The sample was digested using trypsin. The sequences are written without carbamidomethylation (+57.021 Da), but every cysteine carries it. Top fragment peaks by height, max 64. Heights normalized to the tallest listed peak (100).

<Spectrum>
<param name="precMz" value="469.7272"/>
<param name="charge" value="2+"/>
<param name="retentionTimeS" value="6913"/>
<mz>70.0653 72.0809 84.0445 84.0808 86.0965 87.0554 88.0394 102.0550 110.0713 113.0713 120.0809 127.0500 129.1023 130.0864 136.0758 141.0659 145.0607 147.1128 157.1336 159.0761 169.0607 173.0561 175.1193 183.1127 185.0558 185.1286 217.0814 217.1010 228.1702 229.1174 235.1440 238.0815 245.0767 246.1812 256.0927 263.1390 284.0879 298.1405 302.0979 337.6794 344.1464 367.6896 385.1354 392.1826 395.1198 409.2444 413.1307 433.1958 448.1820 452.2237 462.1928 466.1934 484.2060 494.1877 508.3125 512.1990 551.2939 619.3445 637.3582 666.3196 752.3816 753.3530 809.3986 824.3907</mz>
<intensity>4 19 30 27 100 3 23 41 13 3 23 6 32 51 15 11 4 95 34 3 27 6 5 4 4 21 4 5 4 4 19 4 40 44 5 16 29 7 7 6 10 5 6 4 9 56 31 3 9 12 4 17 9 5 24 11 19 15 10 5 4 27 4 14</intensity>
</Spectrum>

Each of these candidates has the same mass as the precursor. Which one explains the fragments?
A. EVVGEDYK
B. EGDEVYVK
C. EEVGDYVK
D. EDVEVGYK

B

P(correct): 99%
Annotated peaks: {"y(1)": 147.11, "y(2)": 246.18, "y(3)": 409.24, "y(4)": 508.31, "y(5)": 637.36, "y(6)": 752.38, "y(7)": 809.40, "b(3)": 302.10, "y(1)-H2O": 129.10, "y(1)-NH3": 130.09, "y(2)-H2O": 228.17, "y(5)-H2O": 619.34, "y(6)-H2O^2+": 367.69, "b(2)-H2O": 169.06, "b(3)-H2O": 284.09, "b(4)-H2O": 413.13, "b(5)-H2O": 512.20, "a(1)": 102.06, "a(2)": 159.08, "int(GD-CO)": 145.06, "int(GD)": 173.06, "int(DE-CO)": 217.08, "int(EV)": 229.12, "int(VY-CO)": 235.14, "int(DE)": 245.08, "int(VY)": 263.14, "int(DEV)": 344.15, "int(EVY)": 392.18, "Imm-V": 72.08, "Imm-E-H2O": 84.04, "Imm-K-NH3": 84.08, "Imm-D": 88.04, "Imm-Y": 136.08}